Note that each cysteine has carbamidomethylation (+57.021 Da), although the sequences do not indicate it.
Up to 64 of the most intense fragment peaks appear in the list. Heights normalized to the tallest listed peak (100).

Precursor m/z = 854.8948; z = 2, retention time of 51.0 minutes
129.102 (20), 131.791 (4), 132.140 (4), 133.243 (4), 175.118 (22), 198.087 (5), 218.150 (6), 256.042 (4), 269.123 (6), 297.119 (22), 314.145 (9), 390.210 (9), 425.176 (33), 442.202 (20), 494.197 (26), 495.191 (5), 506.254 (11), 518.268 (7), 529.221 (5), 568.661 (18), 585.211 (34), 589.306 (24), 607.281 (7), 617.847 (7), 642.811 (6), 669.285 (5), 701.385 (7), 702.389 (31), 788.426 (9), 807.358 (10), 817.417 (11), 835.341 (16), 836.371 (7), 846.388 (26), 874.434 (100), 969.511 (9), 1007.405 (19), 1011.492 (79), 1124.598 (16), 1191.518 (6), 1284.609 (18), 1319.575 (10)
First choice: (pyro)-QNAQCLHGDIAQSQR
Assignment confidence: 0.99
Chemical formula: C68H109N25O25S; Calculated mass: 1707.7747 Da; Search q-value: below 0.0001; Species: Mus musculus; Measured neutral mass: 1707.775 Da
Fragment matches: 175.12 y1, 198.09 a2, 269.12 a3, 297.12 b3, 314.15 int NAQ, 390.21 y3, 425.18 b4, 495.19 b9-H2O++, 506.25 y9++, 518.27 y4, 585.21 b5, 589.31 y5, 642.81 y11++, 702.39 y6, 807.36 a7, 817.42 y7, 835.34 b7, 846.39 prec-NH3++, 874.43 y8, 1007.41 b9, 1011.49 y9, 1124.60 y10, 1191.52 b11, 1284.61 y11, 1319.58 b12

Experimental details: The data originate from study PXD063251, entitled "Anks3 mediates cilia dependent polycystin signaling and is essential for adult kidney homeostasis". Organism: Mus musculus. The study asks how Anks3 mediates cilia-dependent polycystin signaling in the kidney. Anks3 was immunoprecipitated from primary kidney cell cultures of an inducible Pkd1 conditional mouse line, with (Pkd1 knockout) or without (wild type) in vitro doxycycline induction, three mice each. The Anks3 interactors and phosphorylation changes were compared by label-free proteomics. Sample details: strain: Pkd1 flox/flox; Pax8rtTA; TetOCre; material: primary kidney cell culture; extract: anti-Anks3 immunoprecipitate, 75 kDa gel band. Proteolytic enzyme: trypsin. Acquired on Q Exactive Plus.